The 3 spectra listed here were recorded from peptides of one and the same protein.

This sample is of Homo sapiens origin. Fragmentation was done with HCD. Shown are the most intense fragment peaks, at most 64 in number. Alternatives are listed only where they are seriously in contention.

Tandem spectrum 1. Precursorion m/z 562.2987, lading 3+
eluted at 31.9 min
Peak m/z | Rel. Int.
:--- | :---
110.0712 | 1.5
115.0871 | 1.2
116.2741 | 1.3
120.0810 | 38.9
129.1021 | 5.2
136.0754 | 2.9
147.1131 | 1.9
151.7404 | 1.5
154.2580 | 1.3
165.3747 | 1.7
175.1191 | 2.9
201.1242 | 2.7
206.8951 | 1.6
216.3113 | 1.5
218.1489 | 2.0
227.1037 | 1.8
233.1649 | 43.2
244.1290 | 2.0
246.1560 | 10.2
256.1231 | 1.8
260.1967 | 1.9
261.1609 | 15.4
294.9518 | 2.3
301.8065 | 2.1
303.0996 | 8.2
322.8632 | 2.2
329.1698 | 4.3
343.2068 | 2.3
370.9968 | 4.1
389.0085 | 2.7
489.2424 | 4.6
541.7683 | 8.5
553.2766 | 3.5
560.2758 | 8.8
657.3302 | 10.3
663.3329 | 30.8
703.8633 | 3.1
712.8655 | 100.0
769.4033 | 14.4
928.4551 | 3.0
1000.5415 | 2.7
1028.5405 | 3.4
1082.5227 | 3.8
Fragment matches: 175.1191 = y1 +R; 246.1560 = y2 +A; 489.2424 = y5 +GGE; 560.2758 = y6 +A; 657.3302 = y7 +P; 329.1698 = y7 2+; 928.4551 = y10 +PSS; 1082.5227 = y12 +PG; 541.7683 = y12 2+; 663.3329 = y14 2+ +SR; 712.8655 = y15 2+ +V; 769.4033 = y16 2+ +L; 261.1609 = b2 +FL; 1028.5405 = b10; 703.8633 = y15-H2O 2+; 233.1649 = a2; 343.2068 = internal VSR; 120.0810 = Imm-F
What it could be:
1) FLVSRPGPSSPAGGEAR - 0.99

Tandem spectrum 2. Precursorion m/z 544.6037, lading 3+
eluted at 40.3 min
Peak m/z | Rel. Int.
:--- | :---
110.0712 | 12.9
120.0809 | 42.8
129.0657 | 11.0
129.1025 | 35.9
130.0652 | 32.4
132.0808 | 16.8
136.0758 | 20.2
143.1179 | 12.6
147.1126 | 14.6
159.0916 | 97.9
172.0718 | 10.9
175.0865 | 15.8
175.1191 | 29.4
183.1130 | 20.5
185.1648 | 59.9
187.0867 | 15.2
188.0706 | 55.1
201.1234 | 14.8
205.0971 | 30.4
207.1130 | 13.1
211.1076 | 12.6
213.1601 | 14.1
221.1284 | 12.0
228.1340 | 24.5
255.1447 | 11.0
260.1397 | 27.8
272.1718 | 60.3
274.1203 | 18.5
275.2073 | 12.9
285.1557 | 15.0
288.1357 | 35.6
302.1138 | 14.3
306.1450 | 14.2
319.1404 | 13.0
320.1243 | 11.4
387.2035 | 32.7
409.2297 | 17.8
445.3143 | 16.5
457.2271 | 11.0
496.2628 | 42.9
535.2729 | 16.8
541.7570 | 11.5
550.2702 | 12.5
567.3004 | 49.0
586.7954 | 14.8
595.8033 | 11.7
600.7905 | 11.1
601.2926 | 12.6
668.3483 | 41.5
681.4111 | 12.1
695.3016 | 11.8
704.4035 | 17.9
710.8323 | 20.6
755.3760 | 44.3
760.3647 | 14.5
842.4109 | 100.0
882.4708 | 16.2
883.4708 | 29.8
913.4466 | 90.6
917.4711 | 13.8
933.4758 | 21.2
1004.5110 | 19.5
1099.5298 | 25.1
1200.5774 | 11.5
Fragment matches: 175.1191 = y1 +R; 272.1718 = y2 +P; 409.2297 = y3 +H; 496.2628 = y4 +S; 567.3004 = y5 +A; 668.3483 = y6 +T; 755.3760 = y7 +S; 842.4109 = y8 +S; 913.4466 = y9 +A; 457.2271 = y9 2+; 1099.5298 = y10 +W; 550.2702 = y10 2+; 1200.5774 = y11 +T; 600.7905 = y11 2+; 228.1340 = b2 +LN; 285.1557 = b3 +G; 255.1447 = y2-NH3; 541.7570 = y10-NH3 2+; 211.1076 = b2-NH3; 172.0718 = internal NG; 205.0971 = internal GF; 260.1397 = internal TW-CO; 288.1357 = internal TW; 306.1450 = internal GFT; 319.1404 = internal NGF; 110.0712 = Imm-H; 120.0809 = Imm-F; 159.0916 = Imm-W; 601.2926 = y11 2+ M+1
What it could be:
1) LNGFTWASSTASHPR - 0.99

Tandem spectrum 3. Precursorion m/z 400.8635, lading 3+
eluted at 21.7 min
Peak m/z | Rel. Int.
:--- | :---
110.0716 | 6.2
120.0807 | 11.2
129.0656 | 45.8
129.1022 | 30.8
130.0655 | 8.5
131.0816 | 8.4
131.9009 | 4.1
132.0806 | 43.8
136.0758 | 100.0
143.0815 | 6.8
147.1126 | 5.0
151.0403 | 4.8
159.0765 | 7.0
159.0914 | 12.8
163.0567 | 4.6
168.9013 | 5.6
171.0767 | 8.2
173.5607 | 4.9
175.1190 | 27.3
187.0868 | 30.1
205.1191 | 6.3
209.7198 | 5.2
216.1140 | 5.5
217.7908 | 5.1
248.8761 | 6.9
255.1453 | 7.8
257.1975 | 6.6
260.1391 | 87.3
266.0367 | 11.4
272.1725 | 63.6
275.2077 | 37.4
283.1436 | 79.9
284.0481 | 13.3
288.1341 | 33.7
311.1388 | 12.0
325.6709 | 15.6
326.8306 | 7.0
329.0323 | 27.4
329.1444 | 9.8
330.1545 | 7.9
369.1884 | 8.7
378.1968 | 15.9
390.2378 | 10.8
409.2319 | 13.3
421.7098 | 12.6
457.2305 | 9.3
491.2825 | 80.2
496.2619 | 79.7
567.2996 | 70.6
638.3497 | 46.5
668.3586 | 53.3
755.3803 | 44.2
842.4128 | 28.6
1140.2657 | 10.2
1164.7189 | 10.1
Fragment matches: 175.1190 = y1 +R; 272.1725 = y2 +P; 409.2319 = y3 +H; 205.1191 = y3 2+; 496.2619 = y4 +S; 567.2996 = y5 +A; 755.3803 = y7 +ST; 378.1968 = y7 2+; 842.4128 = y8 +S; 421.7098 = y8 2+; 457.2305 = y9 2+ +A; 288.1341 = b2 +TW; 255.1453 = y2-NH3; 325.6709 = y6-H2O 2+; 369.1884 = y7-H2O 2+; 260.1391 = a2; 131.0816 = internal AS-CO; 159.0765 = internal AS; 110.0716 = Imm-H; 159.0914 = Imm-W
What it could be:
1) TWASSTASHPR - 0.99

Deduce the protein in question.
Carbohydrate sulfotransferase 6 (CHST6, Q9GZX3).

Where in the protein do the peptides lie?
FLVSRPGPSSPAGGEAR (24-40), LNGFTWASSTASHPR (380-394), TWASSTASHPR (384-394).

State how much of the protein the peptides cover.
Coverage: 32 of 395 residues, 8%.